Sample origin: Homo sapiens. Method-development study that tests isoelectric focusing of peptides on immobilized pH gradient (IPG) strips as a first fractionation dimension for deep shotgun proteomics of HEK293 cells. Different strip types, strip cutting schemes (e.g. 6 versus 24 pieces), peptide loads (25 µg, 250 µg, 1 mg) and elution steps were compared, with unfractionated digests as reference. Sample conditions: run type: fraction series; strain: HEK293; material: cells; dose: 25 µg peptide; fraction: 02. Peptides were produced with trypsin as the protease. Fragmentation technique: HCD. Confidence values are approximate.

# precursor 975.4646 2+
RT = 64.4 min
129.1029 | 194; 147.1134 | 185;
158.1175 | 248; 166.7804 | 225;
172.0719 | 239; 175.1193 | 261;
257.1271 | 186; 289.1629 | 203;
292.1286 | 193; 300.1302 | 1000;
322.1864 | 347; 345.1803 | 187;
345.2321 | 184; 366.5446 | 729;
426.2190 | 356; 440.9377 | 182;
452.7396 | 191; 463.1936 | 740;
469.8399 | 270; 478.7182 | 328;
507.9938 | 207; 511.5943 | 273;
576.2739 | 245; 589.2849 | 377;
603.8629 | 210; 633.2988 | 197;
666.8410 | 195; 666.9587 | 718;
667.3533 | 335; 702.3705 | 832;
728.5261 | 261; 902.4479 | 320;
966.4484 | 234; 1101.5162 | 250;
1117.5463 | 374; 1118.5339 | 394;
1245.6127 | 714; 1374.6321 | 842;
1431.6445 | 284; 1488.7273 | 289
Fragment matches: [(300.1302, "b2"), (1374.6321, "y11"), (702.3705, "y5"), (463.1936, "b3"), (1245.6127, "y10"), (589.2849, "y4"), (1117.5463, "y9"), (426.2190, "y3"), (902.4479, "y7"), (175.1193, "y1"), (576.2739, "b4"), (172.0719, "b1"), (966.4484, "precursor-18^2"), (289.1629, "y2"), (292.1286, "int(QY)")]
Candidate: (+43.01)-QQYIEQSQAEIYHNR, probability 0.99
PTMs: carbamylation on the N-terminus; Theoretical neutral mass: 1948.9028 Da; Error: +6.1 ppm; Backbone bonds with an ion: 12 of 14; Source protein: Complex I assembly factor TIMMDC1, mitochondrial (TIMMDC1, Q9NPL8); Species: Homo sapiens; Residues whose order the peaks leave open: S7-Q8, A9-E10